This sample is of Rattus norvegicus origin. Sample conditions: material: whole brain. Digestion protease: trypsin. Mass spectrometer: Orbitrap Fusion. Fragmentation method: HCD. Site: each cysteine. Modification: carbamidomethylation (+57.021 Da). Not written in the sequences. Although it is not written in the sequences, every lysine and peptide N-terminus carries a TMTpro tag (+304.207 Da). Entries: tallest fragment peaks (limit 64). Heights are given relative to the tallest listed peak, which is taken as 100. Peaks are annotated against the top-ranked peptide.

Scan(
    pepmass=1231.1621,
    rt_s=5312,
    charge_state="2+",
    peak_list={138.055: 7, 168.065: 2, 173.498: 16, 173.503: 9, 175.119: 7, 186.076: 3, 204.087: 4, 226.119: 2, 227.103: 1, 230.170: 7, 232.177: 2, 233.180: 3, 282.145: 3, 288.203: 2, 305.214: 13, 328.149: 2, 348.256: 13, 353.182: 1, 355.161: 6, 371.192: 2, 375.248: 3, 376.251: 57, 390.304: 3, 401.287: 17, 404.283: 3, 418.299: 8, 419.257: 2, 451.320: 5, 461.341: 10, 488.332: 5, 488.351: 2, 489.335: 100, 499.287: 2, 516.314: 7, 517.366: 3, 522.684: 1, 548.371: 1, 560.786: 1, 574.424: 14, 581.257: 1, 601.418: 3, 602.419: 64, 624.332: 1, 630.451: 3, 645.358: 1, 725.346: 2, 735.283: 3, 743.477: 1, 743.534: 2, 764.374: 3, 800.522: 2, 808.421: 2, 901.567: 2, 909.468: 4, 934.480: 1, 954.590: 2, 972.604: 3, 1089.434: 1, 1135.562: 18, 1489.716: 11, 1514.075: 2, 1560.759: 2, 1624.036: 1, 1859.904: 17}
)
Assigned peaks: 175.119: y1; 288.203: y2; 401.287: y3; 516.314: y4; 645.358: y5; 808.421: y6; 909.468: y7; 1135.562: y9; 1489.716: y12; 1560.759: y13; 1859.904: y16; 376.251: b1; 489.335: b2; 602.419: b3; 800.522: b5; 901.567: b6; 972.604: b7; 499.287: y4-NH3; 954.590: b7-H2O; 348.256: a1; 461.341: a2; 574.424: a3; 226.119: PQ internal; 227.103: EP internal; 328.149: PET internal; 355.161: PQE internal; 371.192: PTTA internal; 581.257: PQEPE internal; 735.283: PETYED internal; 305.214: cleaved tag
Sequence: ALIPTTAPQEPETYEDIIR
Certainty: 99%
Could also be: none in contention
Molecular formula: C104[13C]7H178N24[15N]2O36 | Calculated monoisotopic mass: 2460.3073 Da | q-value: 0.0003 | Neutral mass: 2460.310 Da